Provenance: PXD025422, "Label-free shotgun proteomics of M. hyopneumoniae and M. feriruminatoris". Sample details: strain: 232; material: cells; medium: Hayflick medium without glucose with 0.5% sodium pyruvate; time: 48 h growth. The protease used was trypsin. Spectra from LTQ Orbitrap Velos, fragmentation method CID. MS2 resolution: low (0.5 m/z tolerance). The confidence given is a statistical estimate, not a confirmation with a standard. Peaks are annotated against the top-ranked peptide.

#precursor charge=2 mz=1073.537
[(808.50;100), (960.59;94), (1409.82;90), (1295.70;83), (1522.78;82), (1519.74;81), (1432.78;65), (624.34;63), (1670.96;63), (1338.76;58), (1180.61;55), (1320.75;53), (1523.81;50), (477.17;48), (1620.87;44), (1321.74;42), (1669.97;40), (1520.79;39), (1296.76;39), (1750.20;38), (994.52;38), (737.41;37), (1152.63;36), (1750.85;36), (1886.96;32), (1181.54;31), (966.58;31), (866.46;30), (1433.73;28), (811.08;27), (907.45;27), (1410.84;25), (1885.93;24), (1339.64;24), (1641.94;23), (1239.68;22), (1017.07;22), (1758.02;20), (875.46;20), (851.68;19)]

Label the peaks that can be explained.
y4 (477.17) | y5 (624.34) | y6 (737.41) | y7 (808.50) | y15^2 (811.08) | b8 (851.68) | y16^2 (875.46) | y8 (907.45) | y18^2 (960.59) | b9 (966.58) | y9 (994.52) | y19^2 (1017.07) | b11 (1152.63) | y11 (1180.61) | y11 isotope (1181.54) | b12 (1239.68) | y12 (1295.70) | y12 isotope (1296.76) | b13-H2O (1320.75) | b13-H2O isotope (1321.74) | b13 (1338.76) | b13 isotope (1339.64) | b14 (1409.82) | b14 isotope (1410.84) | y13 (1432.78) | y13 isotope (1433.73) | y14 (1519.74) | y14 isotope (1520.79) | b15 (1522.78) | b15 isotope (1523.81) | y15 (1620.87) | a16 (1641.94) | b16 (1669.97) | b18 (1885.93) | b18 isotope (1886.96)

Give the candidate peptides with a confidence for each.
ILGIETSHDDASVALFSENK 99%

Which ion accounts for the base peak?
That peak, m/z 808.50, is y7: the last 7 residues (ALFSENK), charge 1+.